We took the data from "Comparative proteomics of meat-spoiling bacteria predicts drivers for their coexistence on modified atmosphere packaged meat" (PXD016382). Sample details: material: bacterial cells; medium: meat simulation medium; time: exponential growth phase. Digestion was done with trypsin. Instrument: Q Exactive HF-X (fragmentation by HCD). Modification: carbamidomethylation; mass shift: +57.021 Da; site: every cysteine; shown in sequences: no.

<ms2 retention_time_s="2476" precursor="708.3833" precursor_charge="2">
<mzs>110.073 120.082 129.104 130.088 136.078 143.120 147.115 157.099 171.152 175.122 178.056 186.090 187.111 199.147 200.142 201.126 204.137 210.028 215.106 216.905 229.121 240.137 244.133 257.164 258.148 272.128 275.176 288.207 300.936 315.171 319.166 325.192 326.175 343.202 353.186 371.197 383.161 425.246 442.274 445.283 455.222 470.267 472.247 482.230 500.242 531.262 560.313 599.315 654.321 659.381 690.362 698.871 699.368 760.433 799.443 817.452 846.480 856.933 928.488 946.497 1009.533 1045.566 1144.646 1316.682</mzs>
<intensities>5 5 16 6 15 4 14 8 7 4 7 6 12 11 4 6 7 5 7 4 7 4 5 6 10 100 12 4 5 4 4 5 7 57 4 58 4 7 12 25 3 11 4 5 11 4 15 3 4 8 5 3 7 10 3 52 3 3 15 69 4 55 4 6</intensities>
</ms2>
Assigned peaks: [(147.115, "y1"), (275.176, "y2"), (445.283, "y4"), (560.313, "y5"), (659.381, "y6"), (760.433, "y7"), (817.452, "y8"), (946.497, "y9"), (1045.566, "y10"), (1144.646, "y11"), (1316.682, "y13"), (157.099, "b2"), (272.128, "b3"), (371.197, "b4"), (470.267, "b5"), (599.315, "b6"), (130.088, "y1-NH3"), (257.164, "y2-H2O"), (258.148, "y2-NH3"), (799.443, "y8-H2O"), (928.488, "y9-H2O"), (353.186, "b4-H2O"), (129.104, "a2"), (244.133, "a3"), (343.202, "a4"), (442.274, "a5"), (171.152, "internal VV-CO"), (187.111, "internal DV-CO"), (199.147, "internal VV"), (201.126, "internal TV"), (215.106, "internal DV"), (229.121, "internal VE")]
Proposed peptides:
1) VGDVVEGTVDGIQK	very strong
Mods: none
Precursor error: +15.3 ppm
Backbone bonds with an ion: 12 of 13
Source protein: Putative RNA degradation protein putative phosphorylase or nucleotidyl transferase (BTBSAS_220002, A0A1D2KG50)
Measured neutral mass: 1414.752 Da